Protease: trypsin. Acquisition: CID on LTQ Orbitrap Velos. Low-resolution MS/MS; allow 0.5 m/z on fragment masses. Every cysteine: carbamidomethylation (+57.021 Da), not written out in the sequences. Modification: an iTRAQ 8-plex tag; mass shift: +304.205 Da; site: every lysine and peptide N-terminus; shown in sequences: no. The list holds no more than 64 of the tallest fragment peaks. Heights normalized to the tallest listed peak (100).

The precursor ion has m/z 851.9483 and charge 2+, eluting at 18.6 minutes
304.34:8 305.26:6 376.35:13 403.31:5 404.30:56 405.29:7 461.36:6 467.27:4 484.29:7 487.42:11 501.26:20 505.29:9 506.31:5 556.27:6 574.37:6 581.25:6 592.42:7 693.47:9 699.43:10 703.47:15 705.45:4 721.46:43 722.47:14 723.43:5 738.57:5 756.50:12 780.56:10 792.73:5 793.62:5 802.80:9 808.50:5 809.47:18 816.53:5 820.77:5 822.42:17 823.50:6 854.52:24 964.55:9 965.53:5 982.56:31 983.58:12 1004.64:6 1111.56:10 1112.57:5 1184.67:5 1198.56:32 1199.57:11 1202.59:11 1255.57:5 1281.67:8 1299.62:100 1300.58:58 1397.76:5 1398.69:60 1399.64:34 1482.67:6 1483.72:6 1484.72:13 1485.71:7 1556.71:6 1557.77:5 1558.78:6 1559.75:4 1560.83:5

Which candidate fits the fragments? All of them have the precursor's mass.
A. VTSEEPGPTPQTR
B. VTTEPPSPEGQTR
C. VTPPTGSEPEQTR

Answer: A

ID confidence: confident, 98%
Interpreted peaks: 501.26 is y4, 699.43 is y6, 756.50 is y7, 982.56 is y9, 1111.56 is y10, 556.27 is y10(2+), 1198.56 is y11, 1299.62 is y12, 505.29 is b2, 592.42 is b3, 721.46 is b4, 1004.64 is b7, 1202.59 is b9, 484.29 is y4-NH3, 964.55 is y9-H2O, 487.42 is b2-H2O, 574.37 is b3-H2O, 703.47 is b4-H2O, 1184.67 is b9-H2O, 376.35 is a1, 693.47 is a4, 822.42 is a5, 404.30 is b1 or y3, 722.47 is b4 13C, 983.58 is y9 13C, 1112.57 is y10 13C, 1199.57 is y11 13C, 1300.58 is y12 13C